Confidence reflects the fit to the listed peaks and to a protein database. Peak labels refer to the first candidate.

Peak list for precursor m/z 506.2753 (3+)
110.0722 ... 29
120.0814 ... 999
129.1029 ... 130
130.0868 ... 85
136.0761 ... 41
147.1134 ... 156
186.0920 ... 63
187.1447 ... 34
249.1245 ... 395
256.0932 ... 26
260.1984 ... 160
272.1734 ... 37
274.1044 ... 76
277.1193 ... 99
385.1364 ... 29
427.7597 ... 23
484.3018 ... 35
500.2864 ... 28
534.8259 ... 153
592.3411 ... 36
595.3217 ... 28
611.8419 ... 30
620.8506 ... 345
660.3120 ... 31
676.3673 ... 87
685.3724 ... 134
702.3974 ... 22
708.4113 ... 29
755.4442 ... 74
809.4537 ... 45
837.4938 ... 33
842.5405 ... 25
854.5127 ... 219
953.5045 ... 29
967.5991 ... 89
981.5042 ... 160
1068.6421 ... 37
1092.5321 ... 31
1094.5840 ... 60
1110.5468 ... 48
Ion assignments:
* 147.1134 = y1 +K
* 260.1984 = y2 +L
* 755.4442 = y6
* 854.5127 = y7 +V
* 427.7597 = y7^2
* 967.5991 = y8 +L
* 484.3018 = y8^2
* 1068.6421 = y9 +T
* 534.8259 = y9^2
* 592.3411 = y10^2 +D
* 620.8506 = y11^2 +G
* 685.3724 = y12^2 +E
* 277.1193 = b2 +FE
* 129.1029 = y1-H2O
* 130.0868 = y1-NH3
* 837.4938 = y7-NH3
* 611.8419 = y11-H2O^2
* 676.3673 = y12-H2O^2
* 249.1245 = a2
* 256.0932 = int(GDT-H2O)
* 274.1044 = int(GDT)
* 120.0814 = F immonium
Top hit: FEGDTLVN[-17.0265]RIELK - 0.70
Neutral mass: 1515.804 Da

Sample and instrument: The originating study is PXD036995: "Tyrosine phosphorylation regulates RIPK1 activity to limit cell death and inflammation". This sample is of Homo sapiens origin. Sample details: strain: HEK293T; material: cells; genotype: overexpression of Flag-tagged human RIPK1; treatment: anti-Flag pull-down of Flag-RIPK1; extract: anti-Flag immunoprecipitate, in-gel tryptic digest. Proteins were digested with trypsin. Fragmentation was carried out by HCD, with Orbitrap Fusion as the instrument.